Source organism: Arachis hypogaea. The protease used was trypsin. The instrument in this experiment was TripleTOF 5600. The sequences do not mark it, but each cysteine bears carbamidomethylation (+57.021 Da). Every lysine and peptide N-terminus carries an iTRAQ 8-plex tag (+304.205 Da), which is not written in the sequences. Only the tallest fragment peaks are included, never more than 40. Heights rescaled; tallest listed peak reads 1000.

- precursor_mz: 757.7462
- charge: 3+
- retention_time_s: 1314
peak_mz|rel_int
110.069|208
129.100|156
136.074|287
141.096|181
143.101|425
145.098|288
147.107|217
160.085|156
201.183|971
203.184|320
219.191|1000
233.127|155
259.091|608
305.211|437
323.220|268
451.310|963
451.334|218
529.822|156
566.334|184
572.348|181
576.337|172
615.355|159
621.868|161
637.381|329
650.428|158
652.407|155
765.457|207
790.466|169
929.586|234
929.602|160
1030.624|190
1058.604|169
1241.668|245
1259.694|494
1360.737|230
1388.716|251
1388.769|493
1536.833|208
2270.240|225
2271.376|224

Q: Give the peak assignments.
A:
305.21,whole tag
451.31,y1
529.82,b6²⁺
566.33,y2
572.35,b2-NH3
637.38,y3
929.59,b5
1241.67,b8-H2O
1259.69,b8
1360.74,a9
1388.77,b9

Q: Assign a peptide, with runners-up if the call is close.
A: RQLLNESNEFVADK, firm, 99%

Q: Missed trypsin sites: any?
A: Missed after R1; count 1.